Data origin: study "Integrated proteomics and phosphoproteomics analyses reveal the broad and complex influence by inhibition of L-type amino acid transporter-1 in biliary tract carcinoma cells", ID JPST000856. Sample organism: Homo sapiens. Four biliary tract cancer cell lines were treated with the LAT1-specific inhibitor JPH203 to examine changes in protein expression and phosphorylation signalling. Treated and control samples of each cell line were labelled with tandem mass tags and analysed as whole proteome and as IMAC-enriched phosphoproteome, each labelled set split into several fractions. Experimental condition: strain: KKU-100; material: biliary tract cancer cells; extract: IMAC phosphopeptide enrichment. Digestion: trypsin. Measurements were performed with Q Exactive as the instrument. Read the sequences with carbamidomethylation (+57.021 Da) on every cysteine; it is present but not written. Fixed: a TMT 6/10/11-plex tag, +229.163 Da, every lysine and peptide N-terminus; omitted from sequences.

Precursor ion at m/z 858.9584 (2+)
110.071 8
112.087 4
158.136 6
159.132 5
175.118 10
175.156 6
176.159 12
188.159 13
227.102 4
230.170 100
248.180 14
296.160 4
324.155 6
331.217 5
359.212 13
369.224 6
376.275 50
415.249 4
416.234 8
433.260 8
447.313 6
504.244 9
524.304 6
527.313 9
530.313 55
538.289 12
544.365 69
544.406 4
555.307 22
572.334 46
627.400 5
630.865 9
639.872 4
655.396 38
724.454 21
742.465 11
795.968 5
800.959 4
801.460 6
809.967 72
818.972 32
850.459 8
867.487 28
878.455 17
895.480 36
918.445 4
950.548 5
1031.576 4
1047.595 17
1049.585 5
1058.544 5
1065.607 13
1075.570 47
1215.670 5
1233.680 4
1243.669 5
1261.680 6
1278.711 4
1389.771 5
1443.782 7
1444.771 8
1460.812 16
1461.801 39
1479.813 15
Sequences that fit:
1. EGRPPEPT[Phospho]PAK, probability 99%
PTMs: phosphorylation on T8 | Chemical formula: C67[13C]8H124N17[15N]2O24P | Calculated monoisotopic mass: 1715.9013 Da | Precursor error: +0.5 ppm | Matched intensity: 59% | Bonds covered: 7 of 10 | Protein's organism: Homo sapiens | Observed mass: 1715.902 Da
Fragment assignments: imm R-NH3 = 112.087, int. PE = 227.102, cleaved tag = 230.170, int. PPE = 324.155, a1 = 331.217, b1 = 359.212, y1 = 376.275, b2 = 416.234, y2 = 447.313, y8-H3PO4(2+) = 524.304, b8-H3PO4(2+) = 538.289, y3 = 544.365, b3-NH3 = 555.307, b3 = 572.334, y4-H3PO4 = 627.400, y10-H3PO4(2+) = 630.865, y5-H3PO4 = 724.454, parent-H3PO4(2+) = 809.967, a6 = 867.487, b6-NH3 = 878.455, b6 = 895.480, y7-H3PO4 = 950.548, y8-H3PO4 = 1047.595, b8-H3PO4 = 1075.570, b10-H3PO4 = 1243.669